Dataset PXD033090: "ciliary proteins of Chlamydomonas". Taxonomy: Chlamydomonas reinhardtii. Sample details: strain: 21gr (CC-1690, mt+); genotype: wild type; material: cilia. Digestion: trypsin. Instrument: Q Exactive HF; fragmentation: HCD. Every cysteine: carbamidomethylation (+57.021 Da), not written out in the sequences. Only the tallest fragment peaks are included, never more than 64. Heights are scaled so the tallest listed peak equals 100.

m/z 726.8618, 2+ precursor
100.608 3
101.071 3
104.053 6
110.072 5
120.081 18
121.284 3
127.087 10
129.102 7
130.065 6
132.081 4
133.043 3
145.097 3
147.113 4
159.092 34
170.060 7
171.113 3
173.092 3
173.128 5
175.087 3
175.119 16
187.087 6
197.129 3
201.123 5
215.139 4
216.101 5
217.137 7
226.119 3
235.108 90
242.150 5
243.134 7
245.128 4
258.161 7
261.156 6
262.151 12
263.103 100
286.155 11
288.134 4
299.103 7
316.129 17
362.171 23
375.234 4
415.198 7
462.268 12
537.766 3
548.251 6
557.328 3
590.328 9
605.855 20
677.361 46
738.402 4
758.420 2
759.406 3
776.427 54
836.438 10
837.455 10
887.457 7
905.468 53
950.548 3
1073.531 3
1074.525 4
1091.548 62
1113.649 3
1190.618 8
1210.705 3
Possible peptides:
1. DFVWEVSQSLSR (prob. 99%)
Calculated monoisotopic mass: 1451.7045 Da | Share of listed intensity explained: 78% | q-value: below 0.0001 | From protein: Flagellar radial spoke protein 2 (RSP2, Q6UBQ3) | Species: Chlamydomonas reinhardtii | Measured neutral mass: 1451.709 Da
Identified fragments: 263.103 b2 | 235.108 a2 | 1091.548 y9 | 776.427 y7 | 905.468 y8 | 677.361 y6 | 159.092 imm W | 362.171 b3 | 120.081 imm F | 316.129 internal WE | 175.119 y1 | 462.268 y4 | 262.151 y2 | 286.155 internal VW | 590.328 y5 | 1190.618 y10 | 415.198 internal VWE | 887.457 y8-H2O | 258.161 internal VW-CO | 548.251 b4 | 173.128 internal SL-CO | 201.123 internal SL | 375.234 y3 | 288.134 internal WE-CO | 1074.525 y9-NH3 | 101.071 imm Q | 1073.531 y9-H2O | 537.766 y9-NH3++ | 759.406 y7-NH3 | 758.420 y7-H2O